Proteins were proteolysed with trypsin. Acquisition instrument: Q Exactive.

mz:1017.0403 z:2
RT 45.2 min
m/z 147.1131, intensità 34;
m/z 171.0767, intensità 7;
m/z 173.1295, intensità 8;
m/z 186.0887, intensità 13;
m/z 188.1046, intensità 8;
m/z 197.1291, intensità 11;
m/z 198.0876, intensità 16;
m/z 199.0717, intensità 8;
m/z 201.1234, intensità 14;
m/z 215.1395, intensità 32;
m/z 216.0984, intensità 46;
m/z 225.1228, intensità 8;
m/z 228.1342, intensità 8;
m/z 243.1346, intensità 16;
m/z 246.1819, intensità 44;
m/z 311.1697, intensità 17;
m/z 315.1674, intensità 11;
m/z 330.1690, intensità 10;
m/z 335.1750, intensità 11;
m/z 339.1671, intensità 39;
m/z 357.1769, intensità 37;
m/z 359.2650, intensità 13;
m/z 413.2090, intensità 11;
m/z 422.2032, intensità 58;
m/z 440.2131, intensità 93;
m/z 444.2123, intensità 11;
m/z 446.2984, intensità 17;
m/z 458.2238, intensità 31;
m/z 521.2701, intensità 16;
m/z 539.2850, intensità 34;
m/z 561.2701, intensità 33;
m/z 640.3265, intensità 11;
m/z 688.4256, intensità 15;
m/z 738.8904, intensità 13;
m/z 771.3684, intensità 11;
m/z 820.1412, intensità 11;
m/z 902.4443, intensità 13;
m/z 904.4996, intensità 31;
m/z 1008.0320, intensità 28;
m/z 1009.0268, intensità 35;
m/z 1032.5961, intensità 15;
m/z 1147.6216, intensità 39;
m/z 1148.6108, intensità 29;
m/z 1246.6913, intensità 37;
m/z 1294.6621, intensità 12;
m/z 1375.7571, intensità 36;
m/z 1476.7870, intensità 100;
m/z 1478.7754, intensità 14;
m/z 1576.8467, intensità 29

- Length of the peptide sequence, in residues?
  18 residues long.

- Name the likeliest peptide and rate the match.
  {"ELNTVTEVDKTDLESLVK": "99%"}

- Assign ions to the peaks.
  y1 147.1131 | int(TV-CO) 173.1295 | int(NT-CO) 188.1046 | int(NT-H2O) 198.0876 | int(TV) 201.1234 | a2 215.1395 | int(NT) 216.0984 | b2-H2O 225.1228 | int(LN) 228.1342 | b2 243.1346 | y2 246.1819 | int(NTV) 315.1674 | int(VTE) 330.1690 | b3-H2O 339.1671 | b3 357.1769 | y3 359.2650 | b4-H2O 440.2131 | y4 446.2984 | b4 458.2238 | b5-H2O 539.2850 | b6-H2O 640.3265 | y6 688.4256 | y13++ 738.8904 | y8 904.4996 | precursor-H2O++ 1008.0320 | y9 1032.5961 | y10 1147.6216 | y11 1246.6913 | y13 1476.7870